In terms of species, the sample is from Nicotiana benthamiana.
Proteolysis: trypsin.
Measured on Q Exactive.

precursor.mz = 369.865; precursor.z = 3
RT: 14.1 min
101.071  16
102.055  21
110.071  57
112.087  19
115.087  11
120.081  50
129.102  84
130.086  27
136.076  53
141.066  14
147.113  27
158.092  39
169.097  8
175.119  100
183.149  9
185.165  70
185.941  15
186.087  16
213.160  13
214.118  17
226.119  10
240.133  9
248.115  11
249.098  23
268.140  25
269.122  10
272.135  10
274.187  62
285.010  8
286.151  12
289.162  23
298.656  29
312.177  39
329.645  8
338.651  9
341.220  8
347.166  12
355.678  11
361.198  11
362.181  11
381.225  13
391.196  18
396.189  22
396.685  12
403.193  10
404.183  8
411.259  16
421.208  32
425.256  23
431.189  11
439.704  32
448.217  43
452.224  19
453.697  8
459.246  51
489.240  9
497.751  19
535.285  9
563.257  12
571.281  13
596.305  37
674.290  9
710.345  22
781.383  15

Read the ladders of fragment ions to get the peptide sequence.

With m/z 369.865 and charge 3+, the precursor has a neutral mass of 1106.573 Da.

The y series is read from the C-terminus and starts from water plus a proton (19.018):
y1 175.119: +156.101 = R
y2 312.177: +137.058 = H
y3 459.246: +147.069 = F
y4 596.305: +137.059 = H
y5 710.345: +114.040 = N
y6 781.383: +71.038 = A
Spacing between the final y ion and MH+: 326.20 = residues not identified by this step

Partial sequence: {326.20}ANHFHR.

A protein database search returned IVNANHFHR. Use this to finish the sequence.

326.20 = IVN (calculated 326.195)
The whole peptide comes to 1106.573 Da, against 1106.573 measured.

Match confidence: secure
Marked peaks: 110.071 -> H immonium | 112.087 -> R-NH3 immonium | 120.081 -> F immonium | 158.092 -> y1-NH3 | 175.119 -> y1 | 185.165 -> a2 | 186.087 -> internal NA | 213.160 -> b2 | 214.118 -> internal VN | 298.656 -> y4^2 | 312.177 -> y2 | 347.166 -> y5-NH3^2 | 355.678 -> y5^2 | 391.196 -> y6^2 | 439.704 -> y7-NH3^2 | 448.217 -> y7^2 | 459.246 -> y3 | 489.240 -> y8-NH3^2 | 497.751 -> y8^2 | 596.305 -> y4 | 710.345 -> y5 | 781.383 -> y6